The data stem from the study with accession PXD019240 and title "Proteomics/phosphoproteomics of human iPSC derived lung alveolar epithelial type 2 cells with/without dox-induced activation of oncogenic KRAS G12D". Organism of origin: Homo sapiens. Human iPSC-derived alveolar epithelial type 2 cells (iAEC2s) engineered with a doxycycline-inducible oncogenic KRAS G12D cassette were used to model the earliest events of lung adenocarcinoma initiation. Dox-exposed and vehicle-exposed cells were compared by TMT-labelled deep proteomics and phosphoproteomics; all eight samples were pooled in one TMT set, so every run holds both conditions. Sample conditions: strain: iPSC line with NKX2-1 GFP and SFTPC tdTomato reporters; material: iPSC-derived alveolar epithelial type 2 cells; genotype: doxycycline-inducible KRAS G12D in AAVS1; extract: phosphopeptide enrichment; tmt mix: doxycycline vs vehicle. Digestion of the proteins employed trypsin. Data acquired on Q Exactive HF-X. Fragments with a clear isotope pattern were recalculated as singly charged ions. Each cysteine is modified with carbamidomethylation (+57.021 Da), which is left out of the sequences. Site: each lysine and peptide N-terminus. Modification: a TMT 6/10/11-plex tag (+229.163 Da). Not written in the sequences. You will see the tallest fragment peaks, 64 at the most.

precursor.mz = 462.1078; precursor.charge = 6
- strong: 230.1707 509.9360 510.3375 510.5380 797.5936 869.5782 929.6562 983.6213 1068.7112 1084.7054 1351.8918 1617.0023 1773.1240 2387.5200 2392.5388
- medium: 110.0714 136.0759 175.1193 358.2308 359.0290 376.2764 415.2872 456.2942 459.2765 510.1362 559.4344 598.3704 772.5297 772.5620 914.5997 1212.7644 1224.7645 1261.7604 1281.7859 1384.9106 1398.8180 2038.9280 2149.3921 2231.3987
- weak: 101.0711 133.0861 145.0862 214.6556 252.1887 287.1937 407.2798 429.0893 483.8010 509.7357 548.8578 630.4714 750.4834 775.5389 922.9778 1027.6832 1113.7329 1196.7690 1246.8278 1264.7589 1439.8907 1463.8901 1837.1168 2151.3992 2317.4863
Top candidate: GATYGKPVHHGVNQLKFAR, 90%
PTMs: only the fixed ones
Elemental formula: C118[13C]12H206N33[15N]3O30
Calculated monoisotopic mass: 2766.6014 Da
Mass error: +0.6 ppm
Explained intensity: 16%
Backbone bonds with an ion: 7 of 18
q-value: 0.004
From protein: Large ribosomal subunit protein eL15 (RPL15, P61313)
Measured neutral mass: 2766.603 Da
Order not shown by the fragments: Y4-H9, G11-L15, K16-A18
Peak labels:
m/z 101.0711: Q immonium
m/z 110.0714: H immonium
m/z 136.0759: Y immonium
m/z 175.1193: y1
m/z 230.1707: whole tag
m/z 287.1937: b1
m/z 358.2308: b2
m/z 459.2765: b3
m/z 750.4834: y4
m/z 1261.7604: y9
m/z 1398.8180: y10